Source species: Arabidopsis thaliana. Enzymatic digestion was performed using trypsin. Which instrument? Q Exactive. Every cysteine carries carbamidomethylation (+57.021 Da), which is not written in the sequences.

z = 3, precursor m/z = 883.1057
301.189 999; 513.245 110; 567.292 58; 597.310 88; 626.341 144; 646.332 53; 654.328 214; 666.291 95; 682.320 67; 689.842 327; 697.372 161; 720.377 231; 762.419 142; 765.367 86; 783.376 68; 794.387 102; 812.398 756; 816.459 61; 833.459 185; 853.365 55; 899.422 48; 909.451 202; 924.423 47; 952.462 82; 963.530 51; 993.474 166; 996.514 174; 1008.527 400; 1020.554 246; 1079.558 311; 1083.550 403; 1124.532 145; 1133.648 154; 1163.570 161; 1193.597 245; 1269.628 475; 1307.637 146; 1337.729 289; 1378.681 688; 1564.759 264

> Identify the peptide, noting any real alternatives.
LFDHLADPVANNAWSYATNFVPGK
Confidence: firm

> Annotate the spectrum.
301.189	y3
513.245	b4
567.292	internal PVANNA
597.310	b11^2
626.341	b5
654.328	b12^2
689.842	b13^2
697.372	b6
762.419	y7
794.387	b7-H2O
812.398	b7
833.459	y8
899.422	b16-NH3^2
909.451	b8
996.514	y9
1008.527	b9
1079.558	b10
1083.550	y10
1124.532	b20^2
1193.597	b11
1269.628	y11
1307.637	b12
1378.681	b13
1564.759	b14

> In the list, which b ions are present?
b4, b5, b6, b7, b8, b9, b10, b11, b12, b13, b14 and b20.